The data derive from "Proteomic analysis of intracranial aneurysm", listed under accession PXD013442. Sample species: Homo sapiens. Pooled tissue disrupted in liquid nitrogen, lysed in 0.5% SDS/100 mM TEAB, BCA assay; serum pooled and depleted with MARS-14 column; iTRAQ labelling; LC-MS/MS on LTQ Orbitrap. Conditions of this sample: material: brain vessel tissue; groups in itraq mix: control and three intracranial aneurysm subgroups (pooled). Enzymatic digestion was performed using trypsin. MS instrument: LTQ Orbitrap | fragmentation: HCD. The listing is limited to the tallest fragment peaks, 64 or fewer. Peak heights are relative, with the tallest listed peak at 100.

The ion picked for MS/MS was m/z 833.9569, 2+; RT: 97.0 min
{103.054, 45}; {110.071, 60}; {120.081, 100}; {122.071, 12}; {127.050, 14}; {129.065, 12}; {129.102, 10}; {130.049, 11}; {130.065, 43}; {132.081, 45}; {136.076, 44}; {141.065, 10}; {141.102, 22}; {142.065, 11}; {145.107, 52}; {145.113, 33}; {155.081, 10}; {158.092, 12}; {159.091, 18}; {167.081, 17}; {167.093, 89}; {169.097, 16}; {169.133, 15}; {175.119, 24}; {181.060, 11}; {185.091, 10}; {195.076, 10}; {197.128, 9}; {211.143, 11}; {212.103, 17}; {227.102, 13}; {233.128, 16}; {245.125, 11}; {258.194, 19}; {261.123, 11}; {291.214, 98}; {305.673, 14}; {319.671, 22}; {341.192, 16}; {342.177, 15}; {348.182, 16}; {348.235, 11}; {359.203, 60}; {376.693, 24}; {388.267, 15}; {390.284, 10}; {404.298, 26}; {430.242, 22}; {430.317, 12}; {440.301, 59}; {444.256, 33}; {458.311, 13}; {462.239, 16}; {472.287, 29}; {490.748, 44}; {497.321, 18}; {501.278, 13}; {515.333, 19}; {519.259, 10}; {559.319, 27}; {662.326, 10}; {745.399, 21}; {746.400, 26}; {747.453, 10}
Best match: [iTRAQ4plex]-LLSGPYFWSLPSR, confident
Modifications: an iTRAQ 4-plex tag on the N-terminus
Formula: C78[13C]3H119N18[15N]O19
Mass error: -0.5 ppm
Intensity explained: 34%
Cleavages seen: 8 of 12
Protein: Basement membrane-specific heparan sulfate proteoglycan core protein (HSPG2, P98160)
Protein positions: 984-996
Species: Homo sapiens
Residues the ladder does not order: L2-S3, P5-F7, P11-S12
Annotated peaks: imm(F) at 120.081 | imm(Y) at 136.076 | y1-NH3 at 158.092 | imm(W) at 159.091 | y1 at 175.119 | y2-NH3 at 245.125 | b1 at 258.194 | y3-H2O at 341.192 | y3-NH3 at 342.177 | y3 at 359.203 | a3 at 430.317 | b3-H2O at 440.301 | b3 at 458.311 | y4 at 472.287 | b4-H2O at 497.321 | b4 at 515.333 | y8-H2O^2+ at 519.259 | y5 at 559.319 | y6 at 745.399